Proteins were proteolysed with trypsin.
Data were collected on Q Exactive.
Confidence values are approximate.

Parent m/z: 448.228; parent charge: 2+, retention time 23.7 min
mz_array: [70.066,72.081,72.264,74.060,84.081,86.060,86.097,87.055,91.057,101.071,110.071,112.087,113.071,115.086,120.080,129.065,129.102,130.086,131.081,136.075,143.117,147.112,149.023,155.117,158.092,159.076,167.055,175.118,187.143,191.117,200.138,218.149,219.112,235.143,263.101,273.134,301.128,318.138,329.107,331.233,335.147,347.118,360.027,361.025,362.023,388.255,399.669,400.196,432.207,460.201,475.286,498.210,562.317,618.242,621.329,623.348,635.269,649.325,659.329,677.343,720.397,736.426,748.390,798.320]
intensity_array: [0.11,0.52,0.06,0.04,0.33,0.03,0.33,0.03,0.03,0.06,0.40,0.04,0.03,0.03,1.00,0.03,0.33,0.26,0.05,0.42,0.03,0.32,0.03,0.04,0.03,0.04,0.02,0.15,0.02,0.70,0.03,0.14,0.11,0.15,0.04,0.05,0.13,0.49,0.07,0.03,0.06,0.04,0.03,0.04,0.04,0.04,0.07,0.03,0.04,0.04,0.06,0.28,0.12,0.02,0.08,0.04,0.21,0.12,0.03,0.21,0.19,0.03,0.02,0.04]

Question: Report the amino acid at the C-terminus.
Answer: Lysine, K.

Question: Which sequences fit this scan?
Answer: AFDSSGLAK
Estimated confidence: 0.99

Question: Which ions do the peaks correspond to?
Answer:
147.112	y1
218.149	y2
331.233	y3
388.255	y4
475.286	y5
562.317	y6
677.343	y7
219.112	b2
129.102	y1-H2O
130.086	y1-NH3
200.138	y2-H2O
659.329	y7-H2O
191.117	a2
347.118	internal DSSG
84.081	Imm-K-NH3
86.097	Imm-L/I
120.080	Imm-F

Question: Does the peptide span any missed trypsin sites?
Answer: Zero.